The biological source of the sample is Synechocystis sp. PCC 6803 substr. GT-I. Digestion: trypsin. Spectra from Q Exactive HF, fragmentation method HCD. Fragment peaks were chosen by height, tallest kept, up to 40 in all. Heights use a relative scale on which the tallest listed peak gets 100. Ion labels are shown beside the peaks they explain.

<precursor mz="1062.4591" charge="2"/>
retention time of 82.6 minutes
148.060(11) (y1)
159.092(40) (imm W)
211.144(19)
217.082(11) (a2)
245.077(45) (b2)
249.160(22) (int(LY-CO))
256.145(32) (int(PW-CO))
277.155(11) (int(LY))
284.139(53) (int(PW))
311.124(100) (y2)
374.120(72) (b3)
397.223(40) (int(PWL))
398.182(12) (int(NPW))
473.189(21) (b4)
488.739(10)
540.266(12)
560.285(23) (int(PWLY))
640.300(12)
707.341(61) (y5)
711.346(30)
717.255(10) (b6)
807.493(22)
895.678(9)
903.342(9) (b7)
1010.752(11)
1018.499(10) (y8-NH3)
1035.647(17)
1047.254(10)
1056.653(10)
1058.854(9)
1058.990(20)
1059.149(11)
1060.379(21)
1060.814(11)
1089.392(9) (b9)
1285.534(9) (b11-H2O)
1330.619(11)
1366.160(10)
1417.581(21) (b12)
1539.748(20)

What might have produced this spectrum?
DEEVN[Deamidated]EWDATLNPWLYE [probable]

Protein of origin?
Nucleoside diphosphate kinase (ndk, P74494), residues 133 to 149.